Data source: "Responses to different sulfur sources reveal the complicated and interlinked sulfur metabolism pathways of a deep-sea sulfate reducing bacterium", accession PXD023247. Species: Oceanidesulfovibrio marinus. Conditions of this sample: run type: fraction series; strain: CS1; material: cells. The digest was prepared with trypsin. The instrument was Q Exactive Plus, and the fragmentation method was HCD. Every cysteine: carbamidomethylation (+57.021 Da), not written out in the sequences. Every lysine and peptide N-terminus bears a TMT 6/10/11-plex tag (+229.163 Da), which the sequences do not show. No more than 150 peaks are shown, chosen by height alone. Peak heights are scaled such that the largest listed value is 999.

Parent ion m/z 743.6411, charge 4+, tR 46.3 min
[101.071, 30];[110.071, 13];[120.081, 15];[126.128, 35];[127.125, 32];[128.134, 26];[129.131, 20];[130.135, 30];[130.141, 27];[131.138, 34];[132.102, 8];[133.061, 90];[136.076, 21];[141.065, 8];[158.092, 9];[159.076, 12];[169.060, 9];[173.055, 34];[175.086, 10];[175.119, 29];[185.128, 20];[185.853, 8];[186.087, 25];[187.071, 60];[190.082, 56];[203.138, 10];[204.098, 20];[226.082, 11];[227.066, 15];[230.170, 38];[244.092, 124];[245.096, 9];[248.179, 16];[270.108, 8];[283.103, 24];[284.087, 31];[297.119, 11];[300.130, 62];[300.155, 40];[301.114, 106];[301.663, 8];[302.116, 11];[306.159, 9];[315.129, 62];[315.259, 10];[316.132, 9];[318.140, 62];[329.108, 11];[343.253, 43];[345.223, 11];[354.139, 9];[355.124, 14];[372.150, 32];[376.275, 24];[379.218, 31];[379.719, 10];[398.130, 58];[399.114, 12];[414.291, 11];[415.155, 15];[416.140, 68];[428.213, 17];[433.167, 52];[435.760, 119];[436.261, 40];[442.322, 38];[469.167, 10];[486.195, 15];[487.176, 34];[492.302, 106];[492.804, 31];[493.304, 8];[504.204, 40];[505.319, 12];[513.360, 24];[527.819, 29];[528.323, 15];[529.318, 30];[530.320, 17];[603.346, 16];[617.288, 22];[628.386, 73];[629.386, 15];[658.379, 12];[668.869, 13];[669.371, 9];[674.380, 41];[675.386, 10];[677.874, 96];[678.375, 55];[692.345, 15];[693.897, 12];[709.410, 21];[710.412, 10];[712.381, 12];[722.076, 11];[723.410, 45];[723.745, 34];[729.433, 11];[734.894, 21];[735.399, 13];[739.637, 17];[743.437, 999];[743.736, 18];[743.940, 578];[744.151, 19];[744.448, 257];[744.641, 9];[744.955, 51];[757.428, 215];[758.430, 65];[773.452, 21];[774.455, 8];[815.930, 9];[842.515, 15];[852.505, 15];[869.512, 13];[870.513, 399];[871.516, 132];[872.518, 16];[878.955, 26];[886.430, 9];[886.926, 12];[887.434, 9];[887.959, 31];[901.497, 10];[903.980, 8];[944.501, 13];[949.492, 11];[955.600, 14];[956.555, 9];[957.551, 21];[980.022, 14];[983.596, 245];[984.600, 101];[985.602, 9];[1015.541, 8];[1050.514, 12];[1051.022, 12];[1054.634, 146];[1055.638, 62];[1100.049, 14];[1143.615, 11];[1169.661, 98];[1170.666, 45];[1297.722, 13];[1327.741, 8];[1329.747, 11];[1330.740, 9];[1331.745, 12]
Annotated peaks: 175.119 [y(1)] | 603.346 [y(5)] | 674.380 [y(6)] | 773.452 [y(7)] | 901.497 [y(17)++] | 692.345 [b(4)] | 886.430 [b(13)++] | 1050.514 [b(17)++] | 1100.049 [b(18)++] | 158.092 [y(1)-NH3] | 101.071 [Q immonium] | 120.081 [F immonium] | 136.076 [Y immonium] | 230.170 [cleaved tag] | 126.128 [tag reporter] | 127.125 [tag reporter] | 128.134 [tag reporter] | 129.131 [tag reporter] | 130.135 [tag reporter] | 130.141 [tag reporter] | 131.138 [tag reporter] | 675.386 [y(6) M+1] | 774.455 [y(7) M+1] | 886.926 [b(13)++ M+1] | 887.434 [b(13)++ M+2] | 1051.022 [b(17)++ M+1]
Suggested sequence: FDEAYSIDYRPGQIGTGVVASEVIR
P(correct): 90%
Mods: only the fixed ones; Elemental formula: C130[13C]4H208N33[15N]O42; Calculated mass: 2970.5290 Da; Bonds covered: 8 of 24; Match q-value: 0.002; Protein: Flagellar hook-associated protein 1 (flgK, A0A6P1ZI35); Position in protein: 45-69